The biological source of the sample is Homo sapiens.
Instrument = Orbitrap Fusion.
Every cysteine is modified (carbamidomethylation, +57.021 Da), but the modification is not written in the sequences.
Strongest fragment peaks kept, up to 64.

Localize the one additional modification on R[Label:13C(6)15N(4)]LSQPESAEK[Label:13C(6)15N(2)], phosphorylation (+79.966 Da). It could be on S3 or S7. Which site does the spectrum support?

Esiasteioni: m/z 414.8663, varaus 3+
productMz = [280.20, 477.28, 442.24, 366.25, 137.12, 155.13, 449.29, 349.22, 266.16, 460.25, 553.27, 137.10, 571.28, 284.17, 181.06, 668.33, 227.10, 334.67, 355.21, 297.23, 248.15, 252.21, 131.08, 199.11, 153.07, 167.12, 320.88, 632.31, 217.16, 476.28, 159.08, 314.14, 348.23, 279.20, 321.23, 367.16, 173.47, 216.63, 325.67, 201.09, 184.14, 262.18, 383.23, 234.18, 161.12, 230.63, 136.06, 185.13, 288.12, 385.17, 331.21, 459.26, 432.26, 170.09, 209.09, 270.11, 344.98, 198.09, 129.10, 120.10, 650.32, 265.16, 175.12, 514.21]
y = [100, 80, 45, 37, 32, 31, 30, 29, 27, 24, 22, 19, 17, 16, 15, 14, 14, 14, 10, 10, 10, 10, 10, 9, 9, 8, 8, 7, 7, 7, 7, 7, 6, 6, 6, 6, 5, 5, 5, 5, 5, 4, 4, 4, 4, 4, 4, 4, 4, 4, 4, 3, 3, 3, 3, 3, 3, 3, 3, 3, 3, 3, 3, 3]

With the modification on S3 there is a fit to y_4 at 442.24, y_5 at 571.28 and y_6 at 668.33; with it on S7 there is not. The peptide is R[Label:13C(6)15N(4)]LS[Phospho]QPESAEK[Label:13C(6)15N(2)]; the site is S3.

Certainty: secure, 99%
Fragment ions:
131.08  SA-CO internal
137.12  y_1-H2O
155.13  y_1
159.08  SA internal
175.12  b_3-H3PO4²⁺
199.11  PE-CO internal
201.09  AE internal
209.09  PE-H2O internal
227.10  PE internal
252.21  a_2
266.16  y_2-H2O
270.11  ESA-H2O internal
280.20  b_2
284.17  y_2
288.12  ESA internal
314.14  PES internal
325.67  y_6-H2O²⁺
334.67  y_6²⁺
349.22  b_3-H3PO4
355.21  y_3
385.17  PESA internal
442.24  y_4
477.28  b_4-H3PO4
514.21  PESAE internal
553.27  y_5-H2O
571.28  y_5
650.32  y_6-H2O
668.33  y_6